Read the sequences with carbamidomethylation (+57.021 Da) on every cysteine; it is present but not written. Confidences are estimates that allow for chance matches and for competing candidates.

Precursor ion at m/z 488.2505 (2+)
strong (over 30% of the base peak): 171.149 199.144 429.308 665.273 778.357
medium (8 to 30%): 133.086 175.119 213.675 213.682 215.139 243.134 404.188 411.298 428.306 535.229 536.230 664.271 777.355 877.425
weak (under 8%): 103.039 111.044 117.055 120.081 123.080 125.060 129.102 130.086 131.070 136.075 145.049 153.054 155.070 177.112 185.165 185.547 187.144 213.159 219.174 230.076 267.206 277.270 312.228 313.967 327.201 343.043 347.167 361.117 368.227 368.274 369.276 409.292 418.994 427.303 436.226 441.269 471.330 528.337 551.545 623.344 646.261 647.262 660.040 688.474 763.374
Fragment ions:
- y1, 175.119
- y3, 347.167
- y4, 404.188
- y5, 535.229
- y6, 664.271
- y7, 777.355
- b2, 199.144
- b3, 312.228
- b4, 441.269
- y6-H2O, 646.261
- a2, 171.149
- internal GGD, 230.076
- internal MGGD, 361.117
Potential peptides:
1) VVLEMGGDR: high, 99%
Modifications: none; Precursor mass error: +1.0 ppm; Matched intensity: 35%; Bonds covered: 6 of 8; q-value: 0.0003; Protein: NAD(P)H-quinone oxidoreductase subunit N (ndhN, P74069); Measured neutral mass: 974.486 Da; Residues the ladder does not order: G7-D8

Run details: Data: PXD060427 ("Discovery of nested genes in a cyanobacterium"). Biological source: Synechocystis sp. PCC 6803. Experimental condition: strain: PCC 6803; material: cells; genotype: wild type with plasmid pVZ322S expressing Slr1079-3xFLAG; treatment: bait: Slr1079-3xFLAG; time: 24 h after rhamnose induction; medium: CD medium (high-density cultivation); extract: anti-FLAG co-immunoprecipitation eluate. The digest was prepared with trypsin. Instrument: Q Exactive HF. The software merged each recognised isotope cluster into one peak at charge 1.